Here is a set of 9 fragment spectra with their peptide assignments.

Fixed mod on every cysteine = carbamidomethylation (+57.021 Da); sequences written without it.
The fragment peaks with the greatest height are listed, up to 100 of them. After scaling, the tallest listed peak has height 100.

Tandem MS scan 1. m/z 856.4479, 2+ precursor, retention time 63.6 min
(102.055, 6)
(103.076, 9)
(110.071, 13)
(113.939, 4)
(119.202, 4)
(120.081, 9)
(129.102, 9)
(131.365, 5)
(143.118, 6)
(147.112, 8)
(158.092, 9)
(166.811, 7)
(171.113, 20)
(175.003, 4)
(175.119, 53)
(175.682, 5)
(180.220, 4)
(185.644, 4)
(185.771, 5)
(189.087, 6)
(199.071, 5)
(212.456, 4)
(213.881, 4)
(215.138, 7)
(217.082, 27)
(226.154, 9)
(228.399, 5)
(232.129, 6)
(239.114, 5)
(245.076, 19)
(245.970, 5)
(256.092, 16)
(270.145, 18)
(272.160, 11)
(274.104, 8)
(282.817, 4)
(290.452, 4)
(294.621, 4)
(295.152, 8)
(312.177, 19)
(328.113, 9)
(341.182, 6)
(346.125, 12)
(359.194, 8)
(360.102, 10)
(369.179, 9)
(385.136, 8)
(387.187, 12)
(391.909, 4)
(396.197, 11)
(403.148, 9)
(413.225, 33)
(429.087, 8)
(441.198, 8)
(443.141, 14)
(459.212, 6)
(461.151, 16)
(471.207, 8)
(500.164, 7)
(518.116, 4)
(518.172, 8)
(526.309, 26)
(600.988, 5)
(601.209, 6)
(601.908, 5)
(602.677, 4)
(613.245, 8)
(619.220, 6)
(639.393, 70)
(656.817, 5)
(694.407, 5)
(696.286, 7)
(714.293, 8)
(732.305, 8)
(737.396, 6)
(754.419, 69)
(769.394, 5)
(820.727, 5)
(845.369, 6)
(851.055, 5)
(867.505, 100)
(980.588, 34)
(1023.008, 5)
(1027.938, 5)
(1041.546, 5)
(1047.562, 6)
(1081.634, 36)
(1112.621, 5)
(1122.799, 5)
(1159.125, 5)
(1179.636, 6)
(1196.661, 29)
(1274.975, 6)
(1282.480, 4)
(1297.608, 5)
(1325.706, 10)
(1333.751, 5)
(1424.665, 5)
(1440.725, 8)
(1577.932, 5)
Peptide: LGTDEDTIIDIITHR
Certainty: 99%
Lower-ranked matches: nothing close
Monoisotopic mass: 1710.8788 Da; Precursor error: +1.4 ppm; Bond coverage: 13 of 14
Ion assignments:
102.055 → imm. E
110.071 → imm. H
143.118 → a2
158.092 → y1-NH3
171.113 → b2
175.119 → y1
189.087 → int. TD-CO
199.071 → int. TD-H2O
215.138 → int. TI
217.082 → int. TD
239.114 → int. TH
245.076 → int. DE
256.092 → int. GTD-H2O
272.160 → b3
274.104 → int. GTD
295.152 → y2-NH3
312.177 → y2
328.113 → int. TDE-H2O
346.125 → int. TDE
359.194 → a4
360.102 → int. DED
369.179 → b4-H2O
387.187 → b4
396.197 → y3-NH3
403.148 → int. GTDE
413.225 → y3
461.151 → int. TDED
526.309 → y4
613.245 → b6-H2O
639.393 → y5
714.293 → b7-H2O
732.305 → b7
737.396 → y6-NH3
754.419 → y6
769.394 → b14(2+)
867.505 → y7
980.588 → y8
1081.634 → y9
1179.636 → y10-NH3
1196.661 → y10
1325.706 → y11
1440.725 → y12

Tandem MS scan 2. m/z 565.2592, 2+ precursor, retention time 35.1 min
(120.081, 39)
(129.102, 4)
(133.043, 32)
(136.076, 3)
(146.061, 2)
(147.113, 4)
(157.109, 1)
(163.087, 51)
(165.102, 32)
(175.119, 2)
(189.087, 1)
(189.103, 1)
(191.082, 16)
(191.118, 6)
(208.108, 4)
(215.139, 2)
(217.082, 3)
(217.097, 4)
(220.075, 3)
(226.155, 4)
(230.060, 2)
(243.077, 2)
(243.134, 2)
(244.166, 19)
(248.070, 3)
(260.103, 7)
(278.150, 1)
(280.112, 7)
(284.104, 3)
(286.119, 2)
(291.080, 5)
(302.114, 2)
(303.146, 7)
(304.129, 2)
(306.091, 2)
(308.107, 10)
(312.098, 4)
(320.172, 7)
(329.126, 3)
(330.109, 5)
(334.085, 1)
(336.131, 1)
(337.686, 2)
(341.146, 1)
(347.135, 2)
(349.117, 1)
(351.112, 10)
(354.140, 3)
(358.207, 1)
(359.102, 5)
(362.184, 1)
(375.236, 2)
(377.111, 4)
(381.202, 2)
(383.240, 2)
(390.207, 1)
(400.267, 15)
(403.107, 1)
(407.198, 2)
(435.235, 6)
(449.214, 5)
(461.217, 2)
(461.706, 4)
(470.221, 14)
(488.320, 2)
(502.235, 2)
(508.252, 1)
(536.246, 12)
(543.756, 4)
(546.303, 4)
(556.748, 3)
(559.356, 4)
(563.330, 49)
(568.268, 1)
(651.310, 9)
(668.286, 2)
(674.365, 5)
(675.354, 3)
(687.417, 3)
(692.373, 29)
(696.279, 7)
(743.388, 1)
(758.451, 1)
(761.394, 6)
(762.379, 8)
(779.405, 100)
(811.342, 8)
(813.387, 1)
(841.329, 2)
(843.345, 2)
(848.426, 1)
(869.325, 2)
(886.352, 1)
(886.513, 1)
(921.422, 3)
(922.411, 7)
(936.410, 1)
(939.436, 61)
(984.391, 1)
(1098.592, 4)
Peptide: [Carbamyl]-FCSEYRPK
Certainty: 99%
Lower-ranked matches: nothing close
Monoisotopic mass: 1128.5022 Da; Precursor error: +1.4 ppm; Bond coverage: 7 of 7
Ion assignments:
120.081 → imm. F
129.102 → y1-H2O
133.043 → imm. C(cam)
136.076 → imm. Y
147.113 → y1
163.087 → a1
189.087 → int. SE-CO
191.082 → b1
217.082 → int. SE
220.075 → int. CS-CO
226.155 → y2-H2O
230.060 → int. CS-H2O
244.166 → y2
248.070 → int. CS
320.172 → int. YR
337.686 → y5-H2O(2+)
351.112 → b2
359.102 → int. CSE-H2O
377.111 → int. CSE
381.202 → y6-H2O(2+)
383.240 → y3-NH3
390.207 → y6(2+)
400.267 → y3
449.214 → int. EYR
461.217 → y7-H2O(2+)
461.706 → y7-NH3(2+)
470.221 → y7(2+)
536.246 → int. SEYR
546.303 → y4-NH3
556.748 → p-NH3(2+)
563.330 → y4
674.365 → y5-H2O
692.373 → y5
761.394 → y6-H2O
762.379 → y6-NH3
779.405 → y6
869.325 → b6-NH3
886.352 → b6
921.422 → y7-H2O
922.411 → y7-NH3
939.436 → y7

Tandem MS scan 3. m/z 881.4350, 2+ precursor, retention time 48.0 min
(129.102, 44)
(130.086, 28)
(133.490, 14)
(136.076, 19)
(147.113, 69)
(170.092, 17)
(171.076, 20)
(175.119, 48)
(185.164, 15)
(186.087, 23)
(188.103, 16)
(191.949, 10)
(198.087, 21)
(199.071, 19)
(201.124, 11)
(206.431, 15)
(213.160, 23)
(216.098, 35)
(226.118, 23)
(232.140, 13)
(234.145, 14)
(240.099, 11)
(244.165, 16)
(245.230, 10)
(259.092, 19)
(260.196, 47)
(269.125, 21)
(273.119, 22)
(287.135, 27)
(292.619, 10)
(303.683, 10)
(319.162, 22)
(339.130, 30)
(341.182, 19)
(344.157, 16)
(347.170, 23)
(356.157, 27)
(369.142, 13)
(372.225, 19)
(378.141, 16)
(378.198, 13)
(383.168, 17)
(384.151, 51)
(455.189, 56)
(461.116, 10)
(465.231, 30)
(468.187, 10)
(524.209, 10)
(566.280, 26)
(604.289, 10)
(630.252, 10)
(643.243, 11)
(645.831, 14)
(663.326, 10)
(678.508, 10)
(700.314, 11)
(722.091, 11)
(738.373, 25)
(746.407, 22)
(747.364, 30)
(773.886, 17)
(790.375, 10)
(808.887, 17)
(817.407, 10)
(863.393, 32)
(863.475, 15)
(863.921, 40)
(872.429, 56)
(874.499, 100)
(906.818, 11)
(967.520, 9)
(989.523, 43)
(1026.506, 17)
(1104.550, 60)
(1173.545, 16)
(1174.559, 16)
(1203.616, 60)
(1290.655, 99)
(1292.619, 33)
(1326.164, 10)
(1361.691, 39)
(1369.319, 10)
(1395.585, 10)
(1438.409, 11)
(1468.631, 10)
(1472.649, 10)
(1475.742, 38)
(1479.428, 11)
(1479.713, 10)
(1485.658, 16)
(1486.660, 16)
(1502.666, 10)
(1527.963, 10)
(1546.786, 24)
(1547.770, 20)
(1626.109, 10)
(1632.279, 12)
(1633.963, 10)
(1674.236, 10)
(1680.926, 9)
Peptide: QSANASVDDSRLEELK
Certainty: 99%
Lower-ranked matches: nothing close
Monoisotopic mass: 1760.8541 Da; Precursor error: +0.8 ppm; Bond coverage: 11 of 15
Ion assignments:
129.102 → y1-H2O
130.086 → y1-NH3
147.113 → y1
186.087 → int. AN
188.103 → a2
198.087 → b2-H2O
199.071 → b2-NH3
216.098 → b2
259.092 → int. EE
260.196 → y2
269.125 → b3-H2O
273.119 → int. SAN
287.135 → b3
344.157 → int. SANA
383.168 → b4-H2O
384.151 → b4-NH3
455.189 → b5-NH3
645.831 → y11(2+)
738.373 → y13(2+)
773.886 → y14(2+)
808.887 → y15-NH3(2+)
817.407 → y15(2+)
872.429 → p-H2O(2+)
874.499 → y7
989.523 → y8
1104.550 → y9
1203.616 → y10
1290.655 → y11
1361.691 → y12
1475.742 → y13
1485.658 → b14-NH3
1486.660 → b14-NH3+i
1502.666 → b14
1546.786 → y14

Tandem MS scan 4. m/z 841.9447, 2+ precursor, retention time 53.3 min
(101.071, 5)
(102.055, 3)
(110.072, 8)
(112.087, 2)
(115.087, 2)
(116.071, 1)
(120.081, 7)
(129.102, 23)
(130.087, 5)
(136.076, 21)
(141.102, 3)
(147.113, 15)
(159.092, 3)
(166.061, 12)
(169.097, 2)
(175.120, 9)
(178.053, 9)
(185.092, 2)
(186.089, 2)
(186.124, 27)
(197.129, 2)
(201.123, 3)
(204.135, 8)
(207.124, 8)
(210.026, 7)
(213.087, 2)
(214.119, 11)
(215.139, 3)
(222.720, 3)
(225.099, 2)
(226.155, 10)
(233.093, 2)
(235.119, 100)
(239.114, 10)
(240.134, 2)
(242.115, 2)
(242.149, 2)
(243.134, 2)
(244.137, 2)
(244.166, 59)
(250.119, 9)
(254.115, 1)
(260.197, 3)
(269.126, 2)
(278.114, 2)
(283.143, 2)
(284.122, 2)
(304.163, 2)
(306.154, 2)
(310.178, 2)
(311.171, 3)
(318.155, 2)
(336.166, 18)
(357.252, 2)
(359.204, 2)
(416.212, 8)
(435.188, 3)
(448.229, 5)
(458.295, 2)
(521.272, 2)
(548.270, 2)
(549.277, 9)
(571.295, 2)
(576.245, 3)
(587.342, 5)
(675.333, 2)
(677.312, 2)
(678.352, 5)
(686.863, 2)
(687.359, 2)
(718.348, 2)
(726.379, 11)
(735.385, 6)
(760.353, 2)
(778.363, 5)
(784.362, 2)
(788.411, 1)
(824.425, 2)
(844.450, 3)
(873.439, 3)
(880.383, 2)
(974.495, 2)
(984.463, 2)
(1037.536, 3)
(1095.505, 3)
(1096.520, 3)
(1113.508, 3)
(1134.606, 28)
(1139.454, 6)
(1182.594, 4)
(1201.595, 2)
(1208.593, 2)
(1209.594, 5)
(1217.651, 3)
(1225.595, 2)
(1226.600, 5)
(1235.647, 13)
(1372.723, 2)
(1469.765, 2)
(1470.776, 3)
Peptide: NVPHTPSSYIETLPK
Certainty: 99%
Lower-ranked matches: nothing close
Monoisotopic mass: 1681.8675 Da; Precursor error: +4.3 ppm; Bond coverage: 10 of 14
Ion assignments:
102.055 → imm. E
110.072 → imm. H
129.102 → y1-H2O
130.087 → y1-NH3
136.076 → imm. Y
147.113 → y1
186.124 → a2
214.119 → b2
226.155 → y2-H2O
244.166 → y2
311.171 → b3
318.155 → int. PHT-H2O
336.166 → int. PHT
357.252 → y3
435.188 → int. PSSY
448.229 → b4
458.295 → y4
548.270 → int. PSSYI
549.277 → b5
587.342 → y5
677.312 → int. PSSYIE
678.352 → y12-NH3(2+)
686.863 → y12(2+)
687.359 → y12(2+)+i
726.379 → y13-H2O(2+)
735.385 → y13(2+)
1037.536 → y9
1134.606 → y10
1217.651 → y11-H2O
1225.595 → b11
1235.647 → y11
1372.723 → y12
1469.765 → y13
1470.776 → y13+i

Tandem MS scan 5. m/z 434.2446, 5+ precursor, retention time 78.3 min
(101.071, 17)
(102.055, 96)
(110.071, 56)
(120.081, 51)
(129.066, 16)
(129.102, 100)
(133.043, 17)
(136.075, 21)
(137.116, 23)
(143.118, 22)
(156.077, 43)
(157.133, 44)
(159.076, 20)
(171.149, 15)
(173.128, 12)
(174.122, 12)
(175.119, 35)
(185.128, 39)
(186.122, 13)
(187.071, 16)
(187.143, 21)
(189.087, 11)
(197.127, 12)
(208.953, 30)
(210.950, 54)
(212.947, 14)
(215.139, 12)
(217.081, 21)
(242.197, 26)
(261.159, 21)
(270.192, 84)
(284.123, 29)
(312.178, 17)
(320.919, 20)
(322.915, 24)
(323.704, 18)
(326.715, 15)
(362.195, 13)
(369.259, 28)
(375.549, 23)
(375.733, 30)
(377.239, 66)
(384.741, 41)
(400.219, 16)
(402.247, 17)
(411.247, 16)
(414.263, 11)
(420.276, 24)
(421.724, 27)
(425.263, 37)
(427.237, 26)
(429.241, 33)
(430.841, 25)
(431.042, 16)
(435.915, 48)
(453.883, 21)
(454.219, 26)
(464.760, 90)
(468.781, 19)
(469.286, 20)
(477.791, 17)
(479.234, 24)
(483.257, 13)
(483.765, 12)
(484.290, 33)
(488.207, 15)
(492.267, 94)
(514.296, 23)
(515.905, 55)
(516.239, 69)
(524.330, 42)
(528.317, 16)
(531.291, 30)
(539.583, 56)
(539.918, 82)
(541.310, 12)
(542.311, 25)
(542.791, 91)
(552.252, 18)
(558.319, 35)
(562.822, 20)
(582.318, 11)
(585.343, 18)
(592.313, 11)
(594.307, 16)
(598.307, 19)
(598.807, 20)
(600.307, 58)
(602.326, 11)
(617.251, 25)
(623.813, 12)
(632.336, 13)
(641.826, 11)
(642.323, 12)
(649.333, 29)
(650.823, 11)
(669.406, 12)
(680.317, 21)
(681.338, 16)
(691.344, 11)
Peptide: RIVDGKVVSETN[Deamidated]DTKVLRH
Certainty: 99%
Lower-ranked matches: nothing close
Monoisotopic mass: 2166.1757 Da; Precursor error: +5.0 ppm; Bond coverage: 16 of 18
Ion assignments:
102.055 → imm. E
110.071 → imm. H
156.077 → y1
242.197 → a2
270.192 → b2
312.178 → y2
326.715 → y5(2+)
362.195 → y9(3+)
369.259 → b3
375.733 → b7-H2O(2+)
377.239 → y6(2+)
384.741 → b7(2+)
400.219 → int. VDGK
425.263 → y3
430.841 → p-NH3(5+)
431.042 → p-NH3(5+)+i
468.781 → b9-H2O(2+)
469.286 → b9-H2O(2+)+i
477.791 → b9(2+)
483.257 → y8-H2O(2+)
484.290 → b4
492.267 → y8(2+)
524.330 → y4
541.310 → b5
542.311 → b10(2+)
542.791 → y9(2+)
598.307 → y10-H2O(2+)
598.807 → y10-NH3(2+)
600.307 → y16(3+)
641.826 → b12-NH3(2+)
642.323 → y11-NH3(2+)
650.823 → y11(2+)
669.406 → b6
691.344 → y12-H2O(2+)

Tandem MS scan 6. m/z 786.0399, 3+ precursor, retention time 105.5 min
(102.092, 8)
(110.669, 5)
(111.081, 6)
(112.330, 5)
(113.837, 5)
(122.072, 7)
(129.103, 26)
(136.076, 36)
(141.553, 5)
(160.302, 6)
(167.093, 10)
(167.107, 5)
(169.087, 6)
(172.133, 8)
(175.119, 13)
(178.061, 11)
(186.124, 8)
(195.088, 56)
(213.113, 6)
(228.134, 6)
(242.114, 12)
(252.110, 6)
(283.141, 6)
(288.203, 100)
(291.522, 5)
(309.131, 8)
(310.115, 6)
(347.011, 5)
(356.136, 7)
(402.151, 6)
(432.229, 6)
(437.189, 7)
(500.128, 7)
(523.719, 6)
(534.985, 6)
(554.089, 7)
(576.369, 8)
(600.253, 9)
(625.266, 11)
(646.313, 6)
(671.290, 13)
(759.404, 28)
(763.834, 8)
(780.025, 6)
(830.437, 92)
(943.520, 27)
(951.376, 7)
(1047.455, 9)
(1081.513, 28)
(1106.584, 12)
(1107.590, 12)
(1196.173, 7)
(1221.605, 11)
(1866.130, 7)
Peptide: GHNQYAYDGKDYIALNEDLR via the M+1 peak
Certainty: 90%
Lower-ranked matches: nothing close
Monoisotopic mass: 2354.0927 Da; Bond coverage: 13 of 19
Ion assignments:
136.076 → imm. Y
167.093 → a2
175.119 → y1
186.124 → int. GK
195.088 → b2
228.134 → int. LN
252.110 → int. HN
288.203 → y2
309.131 → b3
437.189 → b4
600.253 → b5
625.266 → b11(2+)
646.313 → y5
671.290 → b6
759.404 → y6
780.025 → p-NH3(3+)
830.437 → y7
943.520 → y8
1106.584 → y9
1107.590 → y9+i
1221.605 → y10

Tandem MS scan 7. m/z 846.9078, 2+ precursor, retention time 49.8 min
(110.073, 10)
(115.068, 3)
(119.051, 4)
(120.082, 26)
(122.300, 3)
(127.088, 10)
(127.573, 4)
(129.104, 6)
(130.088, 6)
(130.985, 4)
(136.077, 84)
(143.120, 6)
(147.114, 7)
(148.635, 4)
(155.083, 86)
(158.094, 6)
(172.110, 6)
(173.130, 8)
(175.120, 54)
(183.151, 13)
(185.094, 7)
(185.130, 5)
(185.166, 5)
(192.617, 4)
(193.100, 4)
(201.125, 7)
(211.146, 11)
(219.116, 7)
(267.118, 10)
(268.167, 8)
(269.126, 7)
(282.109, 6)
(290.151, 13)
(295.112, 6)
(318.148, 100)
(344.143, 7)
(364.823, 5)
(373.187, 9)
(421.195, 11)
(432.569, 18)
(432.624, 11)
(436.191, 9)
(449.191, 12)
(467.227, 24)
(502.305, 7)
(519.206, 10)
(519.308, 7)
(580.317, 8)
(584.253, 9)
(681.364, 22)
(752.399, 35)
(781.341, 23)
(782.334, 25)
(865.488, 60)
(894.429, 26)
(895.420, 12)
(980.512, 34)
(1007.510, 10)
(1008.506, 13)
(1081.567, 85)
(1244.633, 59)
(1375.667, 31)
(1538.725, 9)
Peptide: PGYMYTDLATIYER
Certainty: 99%
Lower-ranked matches: nothing close
Monoisotopic mass: 1691.7865 Da; Precursor error: +8.6 ppm; Bond coverage: 11 of 13
Ion assignments:
127.088 → a2
136.077 → imm. Y
155.083 → b2
158.094 → y1-NH3
175.120 → y1
185.130 → int. LA
267.118 → int. YM-CO
290.151 → a3
295.112 → int. YM
318.148 → b3
421.195 → a4
449.191 → b4
467.227 → y3
580.317 → y4
681.364 → y5
752.399 → y6
865.488 → y7
980.512 → y8
1081.567 → y9
1244.633 → y10
1375.667 → y11
1538.725 → y12

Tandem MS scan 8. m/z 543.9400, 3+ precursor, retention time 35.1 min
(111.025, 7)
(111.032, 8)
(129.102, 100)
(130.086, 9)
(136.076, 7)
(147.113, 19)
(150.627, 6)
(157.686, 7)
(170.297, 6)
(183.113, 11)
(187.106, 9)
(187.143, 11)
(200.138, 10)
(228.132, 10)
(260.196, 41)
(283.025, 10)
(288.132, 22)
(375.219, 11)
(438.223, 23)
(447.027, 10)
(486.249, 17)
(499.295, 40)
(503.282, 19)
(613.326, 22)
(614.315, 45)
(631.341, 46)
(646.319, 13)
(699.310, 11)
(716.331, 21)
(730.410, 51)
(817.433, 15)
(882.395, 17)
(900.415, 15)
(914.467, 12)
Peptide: [Carbamyl]-RTWNDPSVQQDIK
Certainty: 90%
Lower-ranked matches: nothing close
Monoisotopic mass: 1628.7907 Da; Precursor error: +4.6 ppm; Bond coverage: 7 of 12
Ion assignments:
129.102 → y1-H2O
130.086 → y1-NH3
147.113 → y1
187.106 → int. SV
200.138 → int. VQ-CO
228.132 → int. VQ
260.196 → y2
288.132 → int. TW
375.219 → y3
486.249 → y4-NH3
503.282 → y4
613.326 → y5-H2O
614.315 → y5-NH3
631.341 → y5
730.410 → y6
817.433 → y7
882.395 → b7-H2O

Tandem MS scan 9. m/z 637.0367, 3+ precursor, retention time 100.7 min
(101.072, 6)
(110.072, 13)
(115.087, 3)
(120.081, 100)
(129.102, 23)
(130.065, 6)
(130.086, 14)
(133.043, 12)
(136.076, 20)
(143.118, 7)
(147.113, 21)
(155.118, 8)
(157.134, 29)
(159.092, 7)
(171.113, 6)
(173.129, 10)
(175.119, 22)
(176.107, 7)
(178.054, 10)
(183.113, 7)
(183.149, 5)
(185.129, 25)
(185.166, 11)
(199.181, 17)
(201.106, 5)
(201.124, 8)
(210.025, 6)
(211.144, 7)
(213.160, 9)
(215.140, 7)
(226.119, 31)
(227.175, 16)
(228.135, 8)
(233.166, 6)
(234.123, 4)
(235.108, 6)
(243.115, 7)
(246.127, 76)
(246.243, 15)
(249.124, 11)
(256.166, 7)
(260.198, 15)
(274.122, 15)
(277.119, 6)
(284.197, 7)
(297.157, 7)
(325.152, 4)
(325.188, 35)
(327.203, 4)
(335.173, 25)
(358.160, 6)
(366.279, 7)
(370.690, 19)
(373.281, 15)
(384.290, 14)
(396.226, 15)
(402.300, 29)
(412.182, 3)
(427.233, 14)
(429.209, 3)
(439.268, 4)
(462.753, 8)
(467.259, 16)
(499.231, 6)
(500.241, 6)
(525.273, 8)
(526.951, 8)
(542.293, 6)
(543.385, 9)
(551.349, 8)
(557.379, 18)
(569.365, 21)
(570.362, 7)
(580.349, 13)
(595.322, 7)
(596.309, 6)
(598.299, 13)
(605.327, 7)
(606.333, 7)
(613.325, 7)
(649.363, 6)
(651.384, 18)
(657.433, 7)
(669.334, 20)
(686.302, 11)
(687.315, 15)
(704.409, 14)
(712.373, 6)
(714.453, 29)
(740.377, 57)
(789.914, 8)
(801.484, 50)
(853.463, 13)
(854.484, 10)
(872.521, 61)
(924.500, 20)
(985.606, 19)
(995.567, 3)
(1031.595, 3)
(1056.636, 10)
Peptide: CLPQVAALAIASGNGLLLK
Certainty: 99%
Lower-ranked matches: nothing close
Monoisotopic mass: 1908.0867 Da; Precursor error: +0.8 ppm; Bond coverage: 15 of 18
Ion assignments:
101.072 → imm. Q
129.102 → y1-H2O
130.086 → y1-NH3
133.043 → a1
147.113 → y1
246.127 → a2
256.166 → int. AAL
260.198 → y2
274.122 → b2
284.197 → int. GLL
325.188 → int. PQV
327.203 → int. AALA
373.281 → y3
396.226 → int. PQVA
467.259 → int. PQVAA
499.231 → b4
543.385 → y5
580.349 → int. PQVAAL
598.299 → b5
657.433 → y6
669.334 → b6
714.453 → y7
740.377 → b7
801.484 → y8
853.463 → b8
872.521 → y9
924.500 → b9
985.606 → y10
1056.636 → y11

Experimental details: organism=Homo sapiens. Fragmentation was carried out by HCD.